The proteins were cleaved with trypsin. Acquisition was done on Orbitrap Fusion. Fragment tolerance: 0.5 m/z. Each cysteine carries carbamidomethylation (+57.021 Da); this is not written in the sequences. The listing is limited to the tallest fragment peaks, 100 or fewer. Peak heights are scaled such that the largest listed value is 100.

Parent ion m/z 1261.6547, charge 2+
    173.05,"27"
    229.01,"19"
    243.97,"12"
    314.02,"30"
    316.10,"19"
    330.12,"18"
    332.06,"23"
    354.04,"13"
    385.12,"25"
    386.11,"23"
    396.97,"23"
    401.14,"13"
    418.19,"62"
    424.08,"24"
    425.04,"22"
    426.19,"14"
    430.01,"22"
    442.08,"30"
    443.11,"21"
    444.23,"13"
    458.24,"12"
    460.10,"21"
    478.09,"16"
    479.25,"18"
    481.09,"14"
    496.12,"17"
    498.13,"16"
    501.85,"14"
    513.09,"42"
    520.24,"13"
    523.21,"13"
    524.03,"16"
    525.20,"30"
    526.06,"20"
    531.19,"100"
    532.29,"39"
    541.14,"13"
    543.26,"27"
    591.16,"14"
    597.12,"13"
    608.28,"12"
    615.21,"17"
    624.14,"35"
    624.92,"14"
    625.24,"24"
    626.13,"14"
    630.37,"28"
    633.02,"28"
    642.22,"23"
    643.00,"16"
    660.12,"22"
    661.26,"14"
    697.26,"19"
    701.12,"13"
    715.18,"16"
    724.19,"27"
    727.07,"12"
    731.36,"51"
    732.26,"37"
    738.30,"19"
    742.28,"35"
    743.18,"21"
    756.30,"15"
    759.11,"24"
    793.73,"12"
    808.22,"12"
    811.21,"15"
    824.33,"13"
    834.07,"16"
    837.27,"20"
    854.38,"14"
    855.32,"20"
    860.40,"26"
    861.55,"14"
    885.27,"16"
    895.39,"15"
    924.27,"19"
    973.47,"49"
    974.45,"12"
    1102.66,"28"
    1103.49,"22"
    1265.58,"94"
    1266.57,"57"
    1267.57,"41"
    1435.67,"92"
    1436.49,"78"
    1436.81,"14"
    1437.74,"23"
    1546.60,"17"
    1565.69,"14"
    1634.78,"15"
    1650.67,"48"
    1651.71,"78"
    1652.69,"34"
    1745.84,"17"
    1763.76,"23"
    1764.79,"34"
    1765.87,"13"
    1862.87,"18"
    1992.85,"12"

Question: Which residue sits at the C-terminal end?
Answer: The residue is arginine (R).

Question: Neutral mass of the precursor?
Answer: Evaluating 2 × (m/z − 1.00728) gives 2521.295 Da.

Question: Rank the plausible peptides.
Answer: TVENSEVLSQGIYELETVISGVR
ID confidence: 99%

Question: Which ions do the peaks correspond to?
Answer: y4+ (418.19), y6+ (630.37), y7+ (731.36), y8+ (860.40), y9+ (973.47), y10+ (1102.66), y11+ (1265.58), y13+ (1435.67), y15+ (1650.67), y17+ (1862.87), b3+ (330.12), b6+ (660.12), y4-NH3+ (401.14), y16-H2O+ (1745.84), b5-H2O+ (513.09), b6-H2O+ (642.22), b7-NH3+ (742.28), b8-H2O+ (854.38), b8-NH3+ (855.32), a2+ (173.05), a15+ (1634.78), b5+ or y5+ (531.19), y16+ or a16+ (1763.76), b7-NH3+ 13C (743.18), y8+ 13C (861.55), y9+ 13C (974.45), y10+ 13C (1103.49), y11+ 13C (1266.57), y13+ 13C (1436.49)

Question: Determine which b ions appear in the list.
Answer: b3 and b6.

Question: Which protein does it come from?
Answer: Histidine--tRNA ligase (hisS, Q117Y8), residues 259 to 281.